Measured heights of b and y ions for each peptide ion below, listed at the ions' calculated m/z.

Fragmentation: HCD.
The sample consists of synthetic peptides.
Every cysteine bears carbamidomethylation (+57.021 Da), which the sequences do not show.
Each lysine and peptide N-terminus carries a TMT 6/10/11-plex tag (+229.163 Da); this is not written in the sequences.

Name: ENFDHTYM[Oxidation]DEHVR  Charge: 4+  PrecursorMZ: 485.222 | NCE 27
(175.119 | 176) y1
(206.127 | 353) y3^2
(270.648 | 970) y4^2
(274.187 | 353) y2
(328.162 | 29) y5^2
(359.213 | 59) b1
(401.679 | 88) y6^2
(401.845 | 529) y9^3
(411.246 | 500) y3
(436.709 | 470) b5^2
(440.188 | 59) y10^3
(473.256 | 382) b2
(483.211 | 264) y7^2
(487.232 | 353) b6^2
(489.210 | 59) y11^3
(533.735 | 441) y8^2
(555.566 | 88) b11^3
(568.764 | 206) b7^2
(602.264 | 235) y9^2
(620.324 | 118) b3
(642.282 | 118) b8^2
(655.316 | 118) y5
(659.778 | 88) y10^2
(699.795 | 999) b9^2
(735.351 | 617) b4
(764.317 | 88) b10^2
(802.351 | 59) y6
(872.410 | 59) b5

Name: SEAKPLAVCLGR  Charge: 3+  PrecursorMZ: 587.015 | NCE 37
(175.119 | 470) y1
(232.140 | 80) y2
(317.202 | 150) b1
(345.224 | 80) y3
(437.774 | 749) b4^2
(446.245 | 290) b2
(486.300 | 40) b5^2
(505.255 | 140) y4
(517.282 | 160) b3
(542.842 | 310) b6^2
(578.361 | 969) b7^2
(604.324 | 140) y5
(621.881 | 120) y9^2
(627.895 | 709) b8^2
(657.400 | 440) y10^2
(675.361 | 230) y6
(707.910 | 500) b9^2
(721.921 | 150) y11^2
(764.452 | 140) b10^2
(788.445 | 70) y7
(874.540 | 40) b4
(885.497 | 999) y8

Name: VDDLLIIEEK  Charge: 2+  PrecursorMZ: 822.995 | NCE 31
(329.239 | 250) b1
(376.276 | 350) y1
(444.266 | 470) b2
(487.310 | 30) y6^2
(505.318 | 330) y2
(559.292 | 999) b3
(634.361 | 390) y3
(672.377 | 320) b4
(747.445 | 569) y4
(785.461 | 599) b5
(860.529 | 420) y5
(898.545 | 509) b6
(973.613 | 230) y6
(1011.629 | 260) b7
(1086.697 | 579) y7
(1140.671 | 180) b8
(1201.724 | 250) y8
(1269.714 | 140) b9
(1316.751 | 220) y9

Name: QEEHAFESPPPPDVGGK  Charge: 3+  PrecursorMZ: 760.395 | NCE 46
(120.081 | 120) imm F
(358.229 | 180) b1
(376.276 | 90) y1
(377.190 | 879) b4^2
(401.237 | 70) y6^2
(412.709 | 230) b5^2
(433.297 | 110) y2
(449.763 | 220) y7^2
(486.243 | 30) b6^2
(487.271 | 350) b2
(490.319 | 360) y3
(498.290 | 20) y8^2
(550.764 | 20) b7^2
(589.387 | 320) y4
(616.314 | 999) b3
(704.414 | 150) y5
(753.373 | 300) b4
(801.467 | 290) y6
(824.410 | 140) b5
(898.520 | 200) y7
(971.478 | 40) b6
(995.572 | 40) y8
(1100.521 | 20) b7

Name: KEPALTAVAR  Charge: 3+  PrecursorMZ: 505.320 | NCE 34
(175.119 | 420) y1
(246.156 | 20) y2
(294.218 | 140) b1^2
(358.739 | 999) b2^2
(399.745 | 30) y8^2
(407.265 | 70) b3^2
(416.262 | 50) y4
(442.784 | 230) b4^2
(517.309 | 140) y5
(549.850 | 290) b6^2
(585.368 | 619) b7^2
(587.428 | 20) b1
(630.393 | 80) y6
(634.903 | 290) b8^2
(670.421 | 160) b9^2
(701.430 | 40) y7
(798.483 | 290) y8
(927.526 | 40) y9

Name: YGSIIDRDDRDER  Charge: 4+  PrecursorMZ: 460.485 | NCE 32
(175.119 | 150) y1
(288.148 | 220) y4^2
(304.162 | 310) y2
(321.153 | 140) y7^3
(345.662 | 999) y5^2
(359.495 | 30) y8^3
(393.234 | 30) b1
(397.190 | 10) y9^3
(403.175 | 30) y6^2
(419.188 | 50) y3
(450.255 | 70) b2
(474.251 | 40) b10^3
(482.903 | 10) y12^3
(512.593 | 210) b11^3
(517.795 | 40) b7^2
(537.287 | 220) b3
(538.739 | 20) y8^2
(555.607 | 40) b12^3
(575.309 | 879) b8^2
(632.822 | 90) b9^2
(650.371 | 130) b4
(690.317 | 20) y5
(723.850 | 20) y12^2
(763.455 | 20) b5
(878.482 | 60) b6

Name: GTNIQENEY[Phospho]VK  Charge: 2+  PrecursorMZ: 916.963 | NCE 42
(287.192 | 250) b1
(376.276 | 899) y1
(388.239 | 260) b2
(475.344 | 250) y2
(502.282 | 999) b3
(615.366 | 420) b4
(718.374 | 130) y3
(743.425 | 370) b5
(872.468 | 230) b6
(961.459 | 90) y5
(986.510 | 240) b7
(1115.553 | 190) b8
(1358.583 | 40) b9

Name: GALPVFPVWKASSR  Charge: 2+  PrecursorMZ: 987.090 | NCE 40
(175.119 | 180) y1
(287.192 | 280) b1
(349.183 | 20) y3
(358.229 | 999) b2
(420.220 | 60) y4
(471.313 | 569) b3
(568.366 | 60) b4
(580.343 | 50) y8^2
(653.877 | 60) y9^2
(667.434 | 150) b5
(751.938 | 50) y11^2
(777.478 | 60) y5
(814.502 | 90) b6
(963.557 | 40) y6
(1159.678 | 310) y8
(1306.747 | 130) y9
(1405.815 | 50) y10
(1502.868 | 390) y11
(1615.952 | 50) y12
(1686.989 | 40) y13

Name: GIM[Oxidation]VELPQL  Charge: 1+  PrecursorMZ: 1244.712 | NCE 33
(260.160 | 13) y2
(287.192 | 77) b1
(357.213 | 192) y3
(400.276 | 256) b2
(470.297 | 26) y4
(547.311 | 230) b3
(646.380 | 154) b4
(775.422 | 999) b5
(888.506 | 730) b6
(985.559 | 26) b7
(1113.618 | 51) b8

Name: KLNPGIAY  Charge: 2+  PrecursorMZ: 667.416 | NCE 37
(182.081 | 60) y1
(253.118 | 40) y2
(456.308 | 70) b4^2
(484.818 | 999) b5^2
(520.277 | 50) y5
(541.360 | 370) b6^2
(576.879 | 170) b7^2
(587.428 | 60) b1
(700.512 | 40) b2
(814.555 | 160) b3
(968.629 | 60) b5
(1081.713 | 10) b6

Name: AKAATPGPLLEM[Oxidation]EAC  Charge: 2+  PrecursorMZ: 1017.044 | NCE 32
(179.048 | 180) y1
(250.086 | 140) y2
(301.207 | 40) b1
(379.128 | 50) y3
(526.164 | 100) y4
(528.334 | 180) b7^2
(576.861 | 70) b8^2
(633.403 | 789) b9^2
(655.206 | 40) y5
(658.465 | 100) b2
(689.945 | 669) b10^2
(729.502 | 140) b3
(754.466 | 879) b11^2
(768.290 | 40) y6
(800.539 | 330) b4
(827.984 | 340) b12^2
(892.505 | 599) b13^2
(901.587 | 999) b5
(928.024 | 280) b14^2
(978.427 | 50) y8
(1035.448 | 20) y9
(1055.661 | 190) b7
(1132.501 | 190) y10
(1233.549 | 20) y11
(1265.798 | 150) b9
(1378.882 | 140) b10
(1507.925 | 80) b11

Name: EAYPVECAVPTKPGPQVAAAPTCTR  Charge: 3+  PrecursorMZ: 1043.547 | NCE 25
(175.119 | 50) y1
(359.213 | 110) b1
(430.250 | 130) b2
(593.313 | 569) b3
(634.298 | 180) y5
(663.335 | 150) y13^2
(705.335 | 60) y6
(776.372 | 40) y7
(789.434 | 60) b5
(841.964 | 70) y14^2
(847.409 | 110) y8
(902.489 | 879) b12^2
(918.477 | 120) b6
(941.014 | 999) y16^2
(946.477 | 30) y9
(990.549 | 310) y17^2
(1078.508 | 60) b7
(1106.082 | 120) y19^2
(1141.616 | 80) b17^2
(1149.545 | 100) b8
(1171.589 | 90) y11
(1212.654 | 80) b19^2
(1228.610 | 60) y12
(1248.172 | 160) b20^2
(1248.613 | 729) b9
(1268.664 | 529) y22^2
(1325.663 | 569) y13
(1350.196 | 140) y23^2
(1385.714 | 90) y24^2
(1881.021 | 90) y16

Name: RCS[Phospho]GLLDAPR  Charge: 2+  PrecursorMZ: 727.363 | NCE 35
(175.119 | 260) y1
(272.172 | 120) y2
(343.209 | 999) y3
(386.271 | 100) b1
(458.236 | 40) y4
(556.262 | 50) b7^2
(571.320 | 30) y5
(591.781 | 30) b8^2
(684.404 | 20) y6
(741.425 | 140) y7
(883.406 | 20) b5
(1111.517 | 70) b7
(1279.607 | 20) b9

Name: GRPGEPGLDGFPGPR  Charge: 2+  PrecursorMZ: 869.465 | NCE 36
(175.119 | 130) y1
(272.172 | 30) y2
(287.192 | 30) b1
(426.246 | 150) y4
(443.293 | 190) b2
(554.801 | 120) b9^2
(573.314 | 20) y5
(583.312 | 40) b10^2
(597.367 | 30) b4
(630.336 | 999) y6
(656.846 | 70) b11^2
(705.372 | 30) b12^2
(726.410 | 240) b5
(733.883 | 60) b13^2
(745.363 | 20) y7
(782.409 | 50) b14^2
(1012.521 | 300) y10
(1108.595 | 599) b9
(1141.564 | 30) y11
(1165.616 | 50) b10
(1295.638 | 350) y13
(1312.685 | 130) b11